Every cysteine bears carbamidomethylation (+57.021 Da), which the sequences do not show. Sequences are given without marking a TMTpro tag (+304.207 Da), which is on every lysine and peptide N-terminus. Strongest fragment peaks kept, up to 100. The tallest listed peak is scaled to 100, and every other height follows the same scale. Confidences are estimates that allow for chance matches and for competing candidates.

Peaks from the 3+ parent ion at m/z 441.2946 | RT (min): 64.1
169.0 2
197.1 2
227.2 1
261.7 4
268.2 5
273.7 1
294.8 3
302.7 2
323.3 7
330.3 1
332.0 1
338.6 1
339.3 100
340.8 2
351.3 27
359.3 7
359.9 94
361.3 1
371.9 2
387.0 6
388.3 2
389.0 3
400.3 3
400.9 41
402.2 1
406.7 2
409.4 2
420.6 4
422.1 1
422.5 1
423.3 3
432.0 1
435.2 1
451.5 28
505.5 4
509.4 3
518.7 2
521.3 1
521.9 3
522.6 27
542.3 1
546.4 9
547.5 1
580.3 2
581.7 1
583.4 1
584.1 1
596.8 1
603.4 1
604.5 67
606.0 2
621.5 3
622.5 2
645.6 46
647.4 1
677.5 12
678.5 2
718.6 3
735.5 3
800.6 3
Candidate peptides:
- TVVPVAK (99%)
Molecular formula: C49[13C]14H110N10[15N]4O15
Calculated monoisotopic mass: 1320.8626 Da
Precursor error: -0.5 ppm
Share of listed intensity explained: 52%
Bonds covered: 4 of 6
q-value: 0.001
Protein's organism: Mus musculus
Observed mass: 1320.862 Da
Residues whose order the peaks leave open: T1-V3
Identified fragments:
mz,ion
359.9,y4²⁺
604.5,b3
400.9,b5²⁺
451.5,y1
351.3,b4²⁺
522.6,y2
621.5,y3
718.6,y4
800.6,b5

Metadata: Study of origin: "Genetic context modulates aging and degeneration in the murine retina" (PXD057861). Sample organism: Mus musculus. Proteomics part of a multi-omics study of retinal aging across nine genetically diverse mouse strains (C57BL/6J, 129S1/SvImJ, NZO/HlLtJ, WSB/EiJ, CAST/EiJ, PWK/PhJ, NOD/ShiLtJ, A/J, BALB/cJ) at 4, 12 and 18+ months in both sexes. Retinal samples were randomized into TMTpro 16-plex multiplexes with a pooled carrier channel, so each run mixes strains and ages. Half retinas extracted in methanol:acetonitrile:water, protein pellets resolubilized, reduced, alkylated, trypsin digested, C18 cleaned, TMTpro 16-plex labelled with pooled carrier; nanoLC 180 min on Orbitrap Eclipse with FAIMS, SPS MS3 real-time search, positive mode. Experimental condition: material: retina; mixed conditions: nine mouse strains at 4, 12 and 18 months, both sexes, plus pooled carrier channel. Proteolysis: trypsin. Spectra from Orbitrap Eclipse, fragmentation method CID. The fragment scans are low resolution (about ±0.5 m/z).